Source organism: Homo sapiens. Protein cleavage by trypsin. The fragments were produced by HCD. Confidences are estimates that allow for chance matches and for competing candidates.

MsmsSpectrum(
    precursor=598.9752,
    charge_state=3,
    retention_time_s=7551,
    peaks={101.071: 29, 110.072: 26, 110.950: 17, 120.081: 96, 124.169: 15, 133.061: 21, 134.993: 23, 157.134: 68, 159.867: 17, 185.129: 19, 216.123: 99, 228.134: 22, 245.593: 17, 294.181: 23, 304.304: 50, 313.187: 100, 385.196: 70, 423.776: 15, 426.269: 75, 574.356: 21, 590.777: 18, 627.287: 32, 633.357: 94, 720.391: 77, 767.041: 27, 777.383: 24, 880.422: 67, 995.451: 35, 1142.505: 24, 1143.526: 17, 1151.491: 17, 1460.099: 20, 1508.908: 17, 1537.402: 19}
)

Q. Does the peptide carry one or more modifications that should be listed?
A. Yes. The peptide carries the following: carbamidomethylation on C9.

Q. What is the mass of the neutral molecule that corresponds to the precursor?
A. 1793.904 Da, i.e. (m/z − 1.00728) × 3.

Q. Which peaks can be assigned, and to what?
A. 101.07 imm(Q), 120.08 imm(F), 157.13 a2, 185.13 b2, 228.13 int(VQ), 294.18 y2, 313.19 b3, 426.27 b4, 633.36 y5, 720.39 y6, 880.42 y7, 995.45 y8, 1142.51 y9

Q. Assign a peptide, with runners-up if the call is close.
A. ALQLVQFDC(+57.02)SPELFK
How sure: very high, 99%
Lower-ranked matches: none found

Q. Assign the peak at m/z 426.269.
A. The peak at m/z 426.269 is assigned to b4, which represents the first 4 residues (ALQL), charge 1+.

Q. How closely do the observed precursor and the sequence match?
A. By calculation the m/z is 598.9747, which means an error of +0.9 ppm.

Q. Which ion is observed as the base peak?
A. Ion: b3. m/z: 313.187. Corresponds to the first 3 residues (ALQ), charge 1+.